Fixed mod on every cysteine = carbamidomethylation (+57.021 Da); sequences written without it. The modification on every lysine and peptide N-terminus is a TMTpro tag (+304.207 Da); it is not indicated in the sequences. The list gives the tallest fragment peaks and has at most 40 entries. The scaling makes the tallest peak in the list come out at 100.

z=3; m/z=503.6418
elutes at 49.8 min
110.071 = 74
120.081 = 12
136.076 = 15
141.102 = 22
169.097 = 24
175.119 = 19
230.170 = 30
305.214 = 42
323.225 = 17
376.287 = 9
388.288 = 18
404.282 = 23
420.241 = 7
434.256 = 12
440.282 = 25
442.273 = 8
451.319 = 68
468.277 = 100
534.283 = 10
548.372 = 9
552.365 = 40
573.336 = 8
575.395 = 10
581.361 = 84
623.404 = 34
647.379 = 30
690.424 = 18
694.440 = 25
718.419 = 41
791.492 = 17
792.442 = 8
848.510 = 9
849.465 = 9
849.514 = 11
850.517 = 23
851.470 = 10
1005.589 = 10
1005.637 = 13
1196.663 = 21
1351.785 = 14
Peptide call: YIHPAATK
Probability: 99%
Modified residues: only the fixed ones
Formula: C58[13C]14H115N13[15N]4O17
Theoretical neutral mass: 1507.9008 Da
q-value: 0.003
Protein match: RING-type E3 ubiquitin-protein ligase PPIL2 (Ppil2, Q9D787)
Position in protein: 484-491
Species: Mus musculus
Neutral mass: 1507.904 Da
Explained peaks:
ion	m/z
y1	451.319
y2	552.365
y3	623.404
y4	694.440
y5	791.492
b1	468.277
b2	581.361
b3	718.419
a1	440.282
a3	690.424
internal-PA-CO	141.102
internal-PA	169.097
H immonium	110.071
Y immonium	136.076
intact tag	305.214

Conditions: Organism of origin: Mus musculus. Sample details: material: chondrocytes; extract: total protein (unenriched); fraction: 02. Proteins were digested with trypsin. Instrument | Orbitrap Fusion Lumos.